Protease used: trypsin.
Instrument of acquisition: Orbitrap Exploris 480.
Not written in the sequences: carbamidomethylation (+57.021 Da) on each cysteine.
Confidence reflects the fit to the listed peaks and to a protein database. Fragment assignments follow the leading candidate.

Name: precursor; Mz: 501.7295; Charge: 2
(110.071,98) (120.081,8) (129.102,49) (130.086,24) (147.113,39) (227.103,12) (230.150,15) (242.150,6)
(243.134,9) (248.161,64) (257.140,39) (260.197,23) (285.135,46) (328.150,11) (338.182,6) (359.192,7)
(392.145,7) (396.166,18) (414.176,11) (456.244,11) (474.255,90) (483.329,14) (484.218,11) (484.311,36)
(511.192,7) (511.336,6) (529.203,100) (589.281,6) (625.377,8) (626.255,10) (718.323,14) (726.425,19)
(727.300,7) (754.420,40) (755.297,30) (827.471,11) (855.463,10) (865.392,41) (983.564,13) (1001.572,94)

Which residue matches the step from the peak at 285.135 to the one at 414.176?
The gap comes to 129.041. The residue that fits is glutamate (E), residue mass 129.043.

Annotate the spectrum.
110.071: imm(H); 120.081: imm(F); 129.102: y1-H2O; 130.086: y1-NH3; 147.113: y1; 227.103: int. PE; 230.150: y2-H2O; 248.161: y2; 257.140: a2; 285.135: b2; 328.150: int. PET; 359.192: y3-H2O; 392.145: int. FED; 396.166: b3-H2O; 414.176: b3; 456.244: y4-H2O; 474.255: y4; 511.192: b4-H2O; 529.203: b4; 589.281: y5; 626.255: b5; 718.323: y6; 727.300: a6; 755.297: b6; 865.392: y7

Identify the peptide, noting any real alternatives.
  HFEDPETK | near certain
Likely co-fragmented peptide: RLLQGGETK/2 at m/z 501.29, with 511.336: b4; 625.377: b6; 754.420: b7; 855.463: b8